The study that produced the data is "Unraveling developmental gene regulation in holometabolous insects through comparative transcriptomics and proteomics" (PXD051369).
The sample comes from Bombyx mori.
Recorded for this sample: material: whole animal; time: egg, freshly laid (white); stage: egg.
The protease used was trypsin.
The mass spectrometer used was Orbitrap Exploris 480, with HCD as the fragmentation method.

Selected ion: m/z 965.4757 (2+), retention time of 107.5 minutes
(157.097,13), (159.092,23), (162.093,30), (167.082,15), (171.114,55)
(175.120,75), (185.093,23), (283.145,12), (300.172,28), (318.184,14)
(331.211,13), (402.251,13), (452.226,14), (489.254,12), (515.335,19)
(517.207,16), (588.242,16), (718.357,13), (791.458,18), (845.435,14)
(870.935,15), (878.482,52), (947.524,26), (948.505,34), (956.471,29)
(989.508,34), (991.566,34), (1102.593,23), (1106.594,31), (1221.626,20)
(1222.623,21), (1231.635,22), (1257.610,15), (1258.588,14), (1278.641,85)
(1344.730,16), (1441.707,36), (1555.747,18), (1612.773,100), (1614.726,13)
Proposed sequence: [+42.0106]-FKGNYGDDISFELAGVR, more likely than not or FK[+42.0106]GNYGDDISFELAGVR, less likely
Same sequence; the site is what is uncertain.
Neutral mass: 1928.937 Da
Ions assigned for the leading candidate:
ion	m/z
y_1+ +R	175.120
y_3+ +GV	331.211
y_4+ +A	402.251
y_5+ +L	515.335
y_8+ +SFE	878.482
y_9+ +I	991.566
y_10+ +D	1106.594
y_11+ +D	1221.626
y_12+ +G	1278.641
y_13+ +Y	1441.707
y_14+ +N	1555.747
y_15+ +G	1612.773
y_16++ +K	870.935
b_2+ +[+42.0106]-FK	318.184
b_4+ +GN	489.254
b_2-H2O+	300.172
a_1+	162.093
precursor-H2O++	956.471
GV internal	157.097
y_11+ 13C	1222.623